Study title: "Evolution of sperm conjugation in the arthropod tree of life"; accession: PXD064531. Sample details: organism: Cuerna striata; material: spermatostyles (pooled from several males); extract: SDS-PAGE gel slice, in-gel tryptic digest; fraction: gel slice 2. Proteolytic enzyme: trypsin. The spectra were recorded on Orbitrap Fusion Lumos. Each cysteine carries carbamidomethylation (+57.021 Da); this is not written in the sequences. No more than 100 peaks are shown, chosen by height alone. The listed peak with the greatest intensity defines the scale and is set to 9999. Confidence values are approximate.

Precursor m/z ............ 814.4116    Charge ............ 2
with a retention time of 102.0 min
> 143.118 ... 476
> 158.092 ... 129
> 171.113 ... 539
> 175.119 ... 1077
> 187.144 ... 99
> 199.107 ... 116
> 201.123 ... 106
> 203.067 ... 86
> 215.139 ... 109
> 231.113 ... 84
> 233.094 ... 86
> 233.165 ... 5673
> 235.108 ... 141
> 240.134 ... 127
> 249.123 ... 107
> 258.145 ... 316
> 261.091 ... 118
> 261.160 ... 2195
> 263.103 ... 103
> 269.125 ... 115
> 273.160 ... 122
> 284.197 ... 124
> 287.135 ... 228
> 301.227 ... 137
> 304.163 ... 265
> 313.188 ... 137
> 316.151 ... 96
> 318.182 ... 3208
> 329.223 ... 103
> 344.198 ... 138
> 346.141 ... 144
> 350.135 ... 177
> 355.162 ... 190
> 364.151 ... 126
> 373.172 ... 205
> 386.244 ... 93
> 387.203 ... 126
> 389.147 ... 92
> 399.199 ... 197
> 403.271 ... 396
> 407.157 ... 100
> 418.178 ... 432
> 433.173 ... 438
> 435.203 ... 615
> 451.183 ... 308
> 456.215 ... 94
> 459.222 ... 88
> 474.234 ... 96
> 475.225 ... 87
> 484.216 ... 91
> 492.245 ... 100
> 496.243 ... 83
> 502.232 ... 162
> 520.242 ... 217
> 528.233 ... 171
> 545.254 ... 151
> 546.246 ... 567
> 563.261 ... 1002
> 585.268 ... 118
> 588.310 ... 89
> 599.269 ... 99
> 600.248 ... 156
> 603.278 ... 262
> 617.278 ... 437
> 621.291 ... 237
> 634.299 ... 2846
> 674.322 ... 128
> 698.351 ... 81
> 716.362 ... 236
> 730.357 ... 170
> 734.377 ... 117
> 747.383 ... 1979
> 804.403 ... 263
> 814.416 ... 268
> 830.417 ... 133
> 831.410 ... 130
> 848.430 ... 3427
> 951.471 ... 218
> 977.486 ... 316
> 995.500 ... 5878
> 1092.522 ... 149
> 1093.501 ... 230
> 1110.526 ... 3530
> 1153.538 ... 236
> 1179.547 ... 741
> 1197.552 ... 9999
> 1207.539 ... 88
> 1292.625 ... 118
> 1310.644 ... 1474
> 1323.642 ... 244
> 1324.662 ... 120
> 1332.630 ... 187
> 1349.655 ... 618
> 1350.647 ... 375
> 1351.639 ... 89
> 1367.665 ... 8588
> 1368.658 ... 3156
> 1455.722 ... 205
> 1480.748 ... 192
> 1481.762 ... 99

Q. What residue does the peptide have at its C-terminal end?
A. Arginine [R].

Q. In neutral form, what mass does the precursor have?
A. The neutral mass is 1626.809 Da, from (m/z − 1.00728) × 2.

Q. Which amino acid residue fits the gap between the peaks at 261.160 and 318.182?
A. The interval measures 57.022 and matches glycine (G), residue mass 57.021.

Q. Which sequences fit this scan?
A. FIGLSDFTIAQMER (0.99)

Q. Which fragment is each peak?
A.
IG-CO internal: 143.12
y1-NH3: 158.09
IG internal: 171.11
y1: 175.12
TI-CO internal: 187.14
LS internal: 201.12
SD internal: 203.07
TI internal: 215.14
FT-H2O internal: 231.11
ME-CO internal: 233.09
a2: 233.17
DF-CO internal: 235.11
GLS-H2O internal: 240.13
FT internal: 249.12
GLS internal: 258.15
ME internal: 261.09
b2: 261.16
DF internal: 263.10
IGL internal: 284.20
y2-NH3: 287.14
y2: 304.16
IAQ internal: 313.19
LSD internal: 316.15
b3: 318.18
DFT-H2O internal: 346.14
SDF internal: 350.14
DFT internal: 364.15
GLSD internal: 373.17
QME internal: 389.15
y3-NH3: 418.18
y3: 435.20
SDFT internal: 451.18
y4-H2O: 545.25
y4: 563.26
y5: 634.30
y6-NH3: 730.36
y6: 747.38
parent++: 814.42
y7-H2O: 830.42
y7-NH3: 831.41
y7: 848.43
y8-H2O: 977.49
y8: 995.50
y9-H2O: 1092.52
y9-NH3: 1093.50
y9: 1110.53
y10-H2O: 1179.55
y10: 1197.55
y11-H2O: 1292.63
y11: 1310.64
b12: 1324.66
y12-H2O: 1349.66
y12-H2O isotope: 1350.65
y12-H2O 2nd isotope: 1351.64
y12: 1367.67
y12 isotope: 1368.66
y13: 1480.75
y13 isotope: 1481.76

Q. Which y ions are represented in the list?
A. y1, y2, y3, y4, y5, y6, y7, y8, y9, y10, y11, y12 and y13.

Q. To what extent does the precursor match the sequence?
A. Taking 814.4111 as the calculated m/z, the error equals +0.7 ppm.